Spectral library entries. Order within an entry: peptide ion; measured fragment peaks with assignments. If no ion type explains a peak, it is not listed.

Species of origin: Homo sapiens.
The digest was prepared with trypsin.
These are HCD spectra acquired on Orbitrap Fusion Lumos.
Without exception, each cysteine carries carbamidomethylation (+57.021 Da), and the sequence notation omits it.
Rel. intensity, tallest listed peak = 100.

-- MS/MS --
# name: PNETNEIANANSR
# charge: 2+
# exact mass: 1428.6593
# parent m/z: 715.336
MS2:
ion 184.108: 11 [a2]
ion 212.102: 68 [b2]
ion 216.096: 5 [internal-TN]
ion 244.093: 16 [internal-NE]
ion 313.150: 5 [a3]
ion 324.118: 4 [b3-NH3]
ion 341.145: 44 [b3]
ion 345.140: 5 [internal-NET]
ion 376.194: 9 [y3]
ion 442.192: 16 [b4]
ion 447.230: 19 [y4]
ion 539.207: 9 [b5-NH3]
ion 556.236: 6 [b5]
ion 561.273: 32 [y5]
ion 632.310: 100 [y6]
ion 668.252: 17 [b6-NH3]
ion 685.278: 19 [b6]
ion 706.824: 33 [parent-NH3^2]
ion 745.394: 67 [y7]
ion 798.370: 6 [b7]
ion 874.437: 41 [y8]
ion 971.462: 6 [y9-NH3]
ion 988.479: 58 [y9]
ion 1089.525: 60 [y10]
ion 1200.570: 7 [y11-H2O]
ion 1218.570: 55 [y11]
ion 1332.610: 24 [y12]
Reliability: firm, 99%

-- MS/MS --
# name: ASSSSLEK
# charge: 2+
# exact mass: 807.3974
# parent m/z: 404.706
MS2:
ion 84.044: 2 [E-H2O immonium]
ion 84.081: 14 [K-NH3 immonium]
ion 86.096: 6 [L/I immonium]
ion 102.055: 2 [E immonium]
ion 129.102: 29 [y1-H2O]
ion 130.086: 32 [y1-NH3]
ion 131.081: 11 [a2]
ion 141.065: 2 [b2-H2O]
ion 147.076: 3 [internal-SS-CO]
ion 147.113: 100 [y1]
ion 159.076: 7 [b2]
ion 175.071: 2 [internal-SS]
ion 230.128: 46 [y4-NH3^2]
ion 244.092: 3 [internal-SSS-H2O]
ion 258.144: 4 [y2-H2O]
ion 262.103: 2 [internal-SSS]
ion 276.155: 5 [y2]
ion 330.167: 2 [internal-SLE]
ion 389.239: 2 [y3]
ion 476.270: 5 [y4]
ion 563.302: 7 [y5]
ion 650.334: 10 [y6]
ion 737.366: 6 [y7]
Reliability: firm, 99%